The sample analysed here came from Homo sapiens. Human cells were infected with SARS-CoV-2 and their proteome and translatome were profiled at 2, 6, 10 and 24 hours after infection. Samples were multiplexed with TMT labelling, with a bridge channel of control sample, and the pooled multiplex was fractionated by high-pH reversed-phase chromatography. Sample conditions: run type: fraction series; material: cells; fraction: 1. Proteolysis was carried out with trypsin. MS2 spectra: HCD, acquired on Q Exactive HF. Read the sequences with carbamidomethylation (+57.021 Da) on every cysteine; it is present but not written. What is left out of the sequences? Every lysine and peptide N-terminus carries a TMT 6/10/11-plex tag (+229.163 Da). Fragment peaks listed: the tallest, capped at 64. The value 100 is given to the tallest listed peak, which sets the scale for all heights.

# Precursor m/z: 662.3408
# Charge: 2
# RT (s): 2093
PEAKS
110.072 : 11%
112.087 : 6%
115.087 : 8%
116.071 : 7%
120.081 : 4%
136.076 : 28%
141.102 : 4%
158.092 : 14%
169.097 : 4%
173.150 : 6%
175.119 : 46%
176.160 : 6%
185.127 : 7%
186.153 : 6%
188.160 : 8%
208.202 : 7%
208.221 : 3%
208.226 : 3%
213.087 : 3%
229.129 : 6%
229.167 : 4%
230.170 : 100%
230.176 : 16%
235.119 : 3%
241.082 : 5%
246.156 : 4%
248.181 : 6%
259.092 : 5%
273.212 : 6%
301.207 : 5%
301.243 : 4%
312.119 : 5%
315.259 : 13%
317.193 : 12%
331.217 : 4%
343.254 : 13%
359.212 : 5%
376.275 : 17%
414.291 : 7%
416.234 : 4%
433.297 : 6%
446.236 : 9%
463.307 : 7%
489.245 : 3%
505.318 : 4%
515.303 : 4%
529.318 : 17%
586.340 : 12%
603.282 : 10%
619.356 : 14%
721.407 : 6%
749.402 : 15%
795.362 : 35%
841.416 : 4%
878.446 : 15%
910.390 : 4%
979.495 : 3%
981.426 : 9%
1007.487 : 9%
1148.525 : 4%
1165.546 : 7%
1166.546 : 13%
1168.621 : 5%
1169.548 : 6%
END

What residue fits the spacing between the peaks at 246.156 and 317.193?
The two peaks differ by 71.037; this matches alanine (A), residue mass 71.037.

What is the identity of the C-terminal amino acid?
Arginine, R.

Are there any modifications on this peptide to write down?
Yes, this peptide has deamidation on Q7.

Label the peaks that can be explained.
| m/z | ion |
|---|---|
| 112.09 | Imm-R-NH3 |
| 136.08 | Imm-Y |
| 158.09 | y1-NH3 |
| 175.12 | y1 |
| 229.13 | y2-NH3 |
| 230.17 | whole tag |
| 241.08 | int. EQ(deam)-H2O |
| 246.16 | y2 |
| 259.09 | int. EQ(deam) |
| 315.26 | a1 |
| 317.19 | y3 |
| 343.25 | b1 |
| 414.29 | b2 |
| 446.24 | y4 |
| 529.32 | b3 |
| 586.34 | b4 |
| 721.41 | a5 |
| 749.40 | b5 |
| 795.36 | y7 |
| 878.45 | b6 |
| 910.39 | y8 |
| 979.50 | a7 |
| 981.43 | y9 |
| 1007.49 | b7 |

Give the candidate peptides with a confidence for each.
  IADGYEQ(deam)AAR (99%)

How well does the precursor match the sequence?
The expected m/z is 662.3407, making the error +0.1 ppm.

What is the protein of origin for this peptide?
T-complex protein 1 subunit epsilon (CCT5, P48643), residues 133 to 142.

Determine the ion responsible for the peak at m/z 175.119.
That's y1 at m/z 175.119, in other words the last residue (R), charge 1+.